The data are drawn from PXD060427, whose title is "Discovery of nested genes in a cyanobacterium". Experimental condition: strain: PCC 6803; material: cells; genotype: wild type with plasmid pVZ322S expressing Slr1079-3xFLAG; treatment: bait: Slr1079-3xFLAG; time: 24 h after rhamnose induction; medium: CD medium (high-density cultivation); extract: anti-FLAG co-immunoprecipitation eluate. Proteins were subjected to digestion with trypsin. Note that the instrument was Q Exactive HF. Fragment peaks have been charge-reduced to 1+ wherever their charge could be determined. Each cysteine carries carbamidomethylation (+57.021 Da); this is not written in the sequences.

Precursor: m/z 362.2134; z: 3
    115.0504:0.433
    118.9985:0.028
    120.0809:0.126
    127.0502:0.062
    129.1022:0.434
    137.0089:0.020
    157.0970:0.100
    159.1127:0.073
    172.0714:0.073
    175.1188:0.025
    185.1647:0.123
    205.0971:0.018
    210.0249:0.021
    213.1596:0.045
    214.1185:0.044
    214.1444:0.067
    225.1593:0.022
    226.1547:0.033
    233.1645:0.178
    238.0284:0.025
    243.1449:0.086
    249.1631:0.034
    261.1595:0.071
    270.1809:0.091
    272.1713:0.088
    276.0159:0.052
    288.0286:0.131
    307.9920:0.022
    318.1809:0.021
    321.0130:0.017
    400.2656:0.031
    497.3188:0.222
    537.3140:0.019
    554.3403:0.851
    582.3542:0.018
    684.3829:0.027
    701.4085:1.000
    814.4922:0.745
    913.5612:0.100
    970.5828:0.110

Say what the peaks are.
175.1188 y1 +R, 272.1713 y2 +P, 400.2656 y3 +K, 497.3188 y4 +P, 249.1631 y4^2+, 554.3403 y5 +G, 701.4085 y6 +F, 814.4922 y7 +I, 913.5612 y8 +V, 970.5828 y9 +G, 115.0504 b2 +GG, 172.0714 b3 +G, 537.3140 y5-17, 684.3829 y6-17, 129.1022 int(GV-28), 157.0970 int(GV), 185.1647 int(VI-28), 205.0971 int(FG), 213.1596 int(VI), 214.1185 int(GGV), 226.1547 int(PK), 233.1645 int(IF-28), 261.1595 int(IF), 270.1809 int(GVI), 318.1809 int(IFG), 120.0809 imm F

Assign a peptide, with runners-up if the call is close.
GGGVIFGPKPR
ID confidence: 0.99